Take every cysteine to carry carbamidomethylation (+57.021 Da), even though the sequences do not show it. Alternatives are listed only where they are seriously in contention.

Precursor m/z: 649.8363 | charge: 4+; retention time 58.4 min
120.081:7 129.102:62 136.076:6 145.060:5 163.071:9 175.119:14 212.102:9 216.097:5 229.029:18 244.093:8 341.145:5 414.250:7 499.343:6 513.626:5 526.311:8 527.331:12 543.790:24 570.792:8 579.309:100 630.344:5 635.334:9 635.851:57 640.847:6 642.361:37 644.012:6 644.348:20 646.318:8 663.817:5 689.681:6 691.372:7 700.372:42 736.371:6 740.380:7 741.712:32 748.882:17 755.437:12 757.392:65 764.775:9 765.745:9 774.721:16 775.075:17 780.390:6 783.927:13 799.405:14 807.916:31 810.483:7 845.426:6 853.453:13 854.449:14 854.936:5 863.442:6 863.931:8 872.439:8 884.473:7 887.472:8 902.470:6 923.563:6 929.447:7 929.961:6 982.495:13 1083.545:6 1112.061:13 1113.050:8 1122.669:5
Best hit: KVWLDPNETNEIANANSRQQIR, secure
Calculated mass: 2595.3154 Da | Precursor mass error: +0.3 ppm | Bonds covered: 11 of 21 | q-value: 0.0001 | Protein: Large ribosomal subunit protein eL19 (RPL19, P84098) | Residues: 21-42 | Species: Homo sapiens | Order taken from the database: K1-W3, P6-N7, N14-I21
Fragment matches:
y1: 175.119
internal-PN: 212.102
internal-TN: 216.097
internal-NE: 244.093
internal-PNE: 341.145
b3: 414.250
y4-H2O: 526.311
b4: 527.331
y9^2: 543.790
y10-NH3^2: 570.792
y10^2: 579.309
y11^2: 635.851
b5: 642.361
b11^2: 663.817
y12-H2O^2: 691.372
y12^2: 700.372
y13-NH3^2: 748.882
y13^2: 757.392
y14-NH3^2: 799.405
y14^2: 807.916
b7: 853.453
b7 iso1: 854.449
y15-NH3^2: 863.931
y15^2: 872.439
y7-NH3: 884.473
b8: 982.495
b9: 1083.545

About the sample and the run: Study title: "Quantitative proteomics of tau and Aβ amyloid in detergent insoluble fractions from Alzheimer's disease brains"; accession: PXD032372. Species: Homo sapiens. Sample details: material: frontal cortex; clinical group: Alzheimer's disease. Protease: Lys-N. Instrument: Orbitrap Eclipse (fragmentation by HCD).